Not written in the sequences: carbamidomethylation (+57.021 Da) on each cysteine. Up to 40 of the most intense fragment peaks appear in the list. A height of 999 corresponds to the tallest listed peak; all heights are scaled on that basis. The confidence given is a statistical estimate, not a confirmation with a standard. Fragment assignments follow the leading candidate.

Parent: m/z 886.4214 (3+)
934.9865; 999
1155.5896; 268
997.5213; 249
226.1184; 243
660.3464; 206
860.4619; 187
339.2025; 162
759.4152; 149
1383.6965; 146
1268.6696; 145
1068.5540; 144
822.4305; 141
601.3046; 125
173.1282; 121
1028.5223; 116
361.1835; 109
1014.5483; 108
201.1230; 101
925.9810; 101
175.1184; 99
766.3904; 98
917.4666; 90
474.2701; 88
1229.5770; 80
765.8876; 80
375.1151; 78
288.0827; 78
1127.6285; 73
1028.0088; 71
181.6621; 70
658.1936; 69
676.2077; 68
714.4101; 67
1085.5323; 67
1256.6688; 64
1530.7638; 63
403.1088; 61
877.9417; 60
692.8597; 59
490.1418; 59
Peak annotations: a2 (173.1282), y1 (175.1184), b2 (201.1230), int PQ (226.1184), int DGD (288.0827), int PQL (339.2025), y3 (361.1835), int SDGD (375.1151), int DGDD (403.1088), y4 (474.2701), y5 (660.3464), y6 (759.4152), y13++ (765.8876), y13++ M+1 (766.3904), y14++ (822.4305), y7 (860.4619), y15-NH3++ (877.9417), y16-H2O++ (925.9810), y16++ (934.9865), y8 (997.5213), y18++ (1028.0088), y9 (1068.5540), y19++ (1085.5323), y10 (1155.5896), y11 (1268.6696), y12 (1383.6965), y13 (1530.7638)
Best hit: LSDGDDGEPQLFDLSAHTVWIGER
Posterior probability: 99%
PTMs: none | Explained intensity: 80% | From protein: Phospho-2-dehydro-3-deoxyheptonate aldolase AroG (aroG, O53512) | Taxon: Mycobacterium tuberculosis | Observed mass: 2656.242 Da | Residues the ladder does not order: L1-S2, D3-D5, G7-E8, P9-Q10, G22-E23

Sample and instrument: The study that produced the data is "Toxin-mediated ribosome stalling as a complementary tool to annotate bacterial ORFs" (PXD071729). The sample comes from Mycobacterium tuberculosis H37Rv. The sample was digested using trypsin. The instrument in this experiment was Orbitrap Eclipse.